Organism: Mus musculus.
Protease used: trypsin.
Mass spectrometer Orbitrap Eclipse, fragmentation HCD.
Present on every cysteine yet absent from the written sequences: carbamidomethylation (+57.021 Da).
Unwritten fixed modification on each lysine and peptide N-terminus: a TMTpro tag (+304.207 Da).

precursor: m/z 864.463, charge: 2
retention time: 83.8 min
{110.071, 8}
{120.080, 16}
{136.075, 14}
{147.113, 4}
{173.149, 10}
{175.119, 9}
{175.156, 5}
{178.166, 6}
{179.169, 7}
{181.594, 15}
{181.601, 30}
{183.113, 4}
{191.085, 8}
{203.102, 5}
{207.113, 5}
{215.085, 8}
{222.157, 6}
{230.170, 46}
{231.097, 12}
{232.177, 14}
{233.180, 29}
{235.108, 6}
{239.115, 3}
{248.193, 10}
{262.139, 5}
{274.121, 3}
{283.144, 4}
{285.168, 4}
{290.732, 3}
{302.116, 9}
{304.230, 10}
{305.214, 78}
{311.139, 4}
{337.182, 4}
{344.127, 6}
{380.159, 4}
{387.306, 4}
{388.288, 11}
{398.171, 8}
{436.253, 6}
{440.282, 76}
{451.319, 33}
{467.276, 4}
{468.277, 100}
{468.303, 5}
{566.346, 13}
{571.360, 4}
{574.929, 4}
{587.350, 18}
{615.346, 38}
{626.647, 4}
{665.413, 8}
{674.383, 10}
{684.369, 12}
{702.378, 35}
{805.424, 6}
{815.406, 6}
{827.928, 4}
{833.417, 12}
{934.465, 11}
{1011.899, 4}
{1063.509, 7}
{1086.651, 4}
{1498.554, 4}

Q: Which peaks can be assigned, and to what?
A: [(120.080, "F immonium"), (136.075, "Y immonium"), (203.102, "internal TE-CO"), (207.113, "internal FS-CO"), (231.097, "internal TE"), (235.108, "internal FS"), (305.214, "tag ion"), (440.282, "a1"), (451.319, "y1"), (468.277, "b1"), (566.346, "y2"), (587.350, "a2"), (615.346, "b2"), (665.413, "y3"), (674.383, "a3"), (684.369, "b3-H2O"), (702.378, "b3"), (805.424, "a4"), (815.406, "b4-H2O"), (833.417, "b4"), (934.465, "b5"), (1063.509, "b6")]

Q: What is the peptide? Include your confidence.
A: YFSMTEVDK
Assignment confidence: near certain, 99%

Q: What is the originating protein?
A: Arginase-1 (Arg1, Q61176), residues 197 to 205.

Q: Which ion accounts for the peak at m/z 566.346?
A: The peak at m/z 566.346 is assigned to y2, which represents the last 2 residues (DK), charge 1+.

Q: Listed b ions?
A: b1, b2, b3, b4, b5 and b6.